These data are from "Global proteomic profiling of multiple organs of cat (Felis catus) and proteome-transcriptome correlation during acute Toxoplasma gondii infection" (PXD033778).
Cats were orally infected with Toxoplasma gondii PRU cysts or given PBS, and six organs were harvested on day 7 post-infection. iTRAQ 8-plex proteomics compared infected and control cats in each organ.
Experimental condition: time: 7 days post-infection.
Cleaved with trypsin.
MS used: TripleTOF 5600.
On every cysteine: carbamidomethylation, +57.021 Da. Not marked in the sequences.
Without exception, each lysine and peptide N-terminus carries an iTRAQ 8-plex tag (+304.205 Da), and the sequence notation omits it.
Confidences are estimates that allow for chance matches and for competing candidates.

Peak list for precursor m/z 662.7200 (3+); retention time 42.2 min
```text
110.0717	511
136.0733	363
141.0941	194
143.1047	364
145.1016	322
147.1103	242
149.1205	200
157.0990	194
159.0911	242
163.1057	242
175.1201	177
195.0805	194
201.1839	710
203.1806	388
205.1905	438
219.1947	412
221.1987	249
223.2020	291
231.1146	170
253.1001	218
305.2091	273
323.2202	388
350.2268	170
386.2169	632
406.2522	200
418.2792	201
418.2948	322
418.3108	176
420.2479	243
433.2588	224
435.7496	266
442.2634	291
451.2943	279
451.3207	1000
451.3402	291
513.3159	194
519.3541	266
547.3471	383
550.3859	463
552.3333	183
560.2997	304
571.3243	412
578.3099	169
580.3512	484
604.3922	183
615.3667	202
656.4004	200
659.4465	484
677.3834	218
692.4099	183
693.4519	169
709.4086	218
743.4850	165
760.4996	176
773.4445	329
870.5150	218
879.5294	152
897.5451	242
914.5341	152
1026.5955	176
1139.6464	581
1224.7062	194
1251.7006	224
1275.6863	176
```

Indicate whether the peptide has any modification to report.
No, none.

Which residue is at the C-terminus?
Lysine, i.e. K.

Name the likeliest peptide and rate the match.
TIHDVYLFIEK (confidence 99%)

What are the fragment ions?
451.3207: y1+ +K, 580.3512: y2+ +E, 693.4519: y3+ +I, 406.2522: b1+ +T, 519.3541: b2+ +I, 656.4004: b3+ +H, 386.2169: b4++ +D, 870.5150: b5+ +V, 435.7496: b5++, 1275.6863: b8-H2O+, 110.0717: H immonium, 136.0733: Y immonium, 305.2091: tag ion

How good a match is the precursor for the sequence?
The theoretical m/z is 662.7222, which gives an error of -3.3 ppm.

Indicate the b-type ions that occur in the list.
b1, b2, b3, b4 and b5.